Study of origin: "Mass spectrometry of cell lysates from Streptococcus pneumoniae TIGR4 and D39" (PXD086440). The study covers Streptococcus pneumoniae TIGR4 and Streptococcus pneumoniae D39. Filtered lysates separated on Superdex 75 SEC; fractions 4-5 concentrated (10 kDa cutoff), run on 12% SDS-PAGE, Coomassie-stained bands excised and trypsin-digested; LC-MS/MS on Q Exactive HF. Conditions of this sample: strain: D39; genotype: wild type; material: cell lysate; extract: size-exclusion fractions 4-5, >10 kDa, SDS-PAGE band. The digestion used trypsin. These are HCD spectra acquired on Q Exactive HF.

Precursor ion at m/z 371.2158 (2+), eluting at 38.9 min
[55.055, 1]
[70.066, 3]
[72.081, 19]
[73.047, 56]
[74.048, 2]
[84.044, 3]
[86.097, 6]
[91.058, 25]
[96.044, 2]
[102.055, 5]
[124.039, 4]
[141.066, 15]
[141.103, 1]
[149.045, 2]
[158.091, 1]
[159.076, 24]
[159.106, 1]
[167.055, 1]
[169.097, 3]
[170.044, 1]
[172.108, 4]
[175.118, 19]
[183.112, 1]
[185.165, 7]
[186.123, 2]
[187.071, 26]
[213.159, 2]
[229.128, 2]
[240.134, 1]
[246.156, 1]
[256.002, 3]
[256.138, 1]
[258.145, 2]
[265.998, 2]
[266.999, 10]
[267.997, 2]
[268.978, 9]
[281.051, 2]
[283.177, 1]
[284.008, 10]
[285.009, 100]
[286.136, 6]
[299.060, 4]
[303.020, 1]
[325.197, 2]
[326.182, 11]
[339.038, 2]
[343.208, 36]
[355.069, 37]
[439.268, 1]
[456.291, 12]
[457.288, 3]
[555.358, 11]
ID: GEVLPAR
Probability correct: 99%
Other possibilities: none found
Modified residues: none; Formula: C32H56N10O10; Calculated mass: 740.4181 Da; Mass error: -1.4 ppm; Explained intensity: 37%; Bonds covered: 5 of 6; Protein: Small ribosomal subunit protein uS3 (rpsC, Q04MN0); Protein positions: 204-210
Fragment matches:
mz,ion
70.066,imm P
72.081,imm V
84.044,imm E-H2O
86.097,imm L/I
102.055,imm E
158.091,y1-NH3
159.076,a2
175.118,y1
187.071,b2
229.128,y2-NH3
246.156,y2
258.145,a3
286.136,b3
325.197,y3-H2O
326.182,y3-NH3
343.208,y3
439.268,y4-NH3
456.291,y4
555.358,y5